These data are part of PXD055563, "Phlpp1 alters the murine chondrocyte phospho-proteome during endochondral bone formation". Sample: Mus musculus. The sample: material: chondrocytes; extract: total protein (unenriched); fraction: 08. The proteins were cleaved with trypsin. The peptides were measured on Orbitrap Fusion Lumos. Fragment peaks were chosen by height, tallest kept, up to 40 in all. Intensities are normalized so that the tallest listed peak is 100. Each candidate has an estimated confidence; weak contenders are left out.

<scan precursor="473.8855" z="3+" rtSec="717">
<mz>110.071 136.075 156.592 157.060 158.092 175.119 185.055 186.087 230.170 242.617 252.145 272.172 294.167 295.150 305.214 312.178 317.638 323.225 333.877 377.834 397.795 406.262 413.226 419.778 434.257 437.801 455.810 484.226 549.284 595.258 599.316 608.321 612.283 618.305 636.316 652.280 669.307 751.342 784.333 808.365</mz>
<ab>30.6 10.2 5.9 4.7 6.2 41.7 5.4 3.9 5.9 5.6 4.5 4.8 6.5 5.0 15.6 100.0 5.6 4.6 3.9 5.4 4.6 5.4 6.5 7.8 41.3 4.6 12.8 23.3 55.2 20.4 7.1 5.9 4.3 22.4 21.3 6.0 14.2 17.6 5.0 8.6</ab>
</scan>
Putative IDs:
* [TMTpro]-EDSDGQGN[Deamidated]HR: 0.99
Molecular formula: C49[13C]7H87N17[15N]2O24; Mass error: -0.0 ppm; Cleavages seen: 8 of 9; Protein: Solute carrier family 12 member 4 (Slc12a4, Q9JIS8); Protein positions: 35-44; Species: Mus musculus
Explained peaks:
mz,ion
110.071,Imm-H
156.592,y2²⁺
158.092,y1-NH3
175.119,y1
186.087,internal-GQ
242.617,y4²⁺
294.167,y2-H2O
295.150,y2-NH3
305.214,intact tag
312.178,y2
406.262,a1
434.257,b1
484.226,y4
549.284,b2
595.258,y5-NH3
608.321,a3
612.283,y5
618.305,b3-H2O
636.316,b3
652.280,y6-NH3
669.307,y6
751.342,b4
784.333,y7
808.365,b5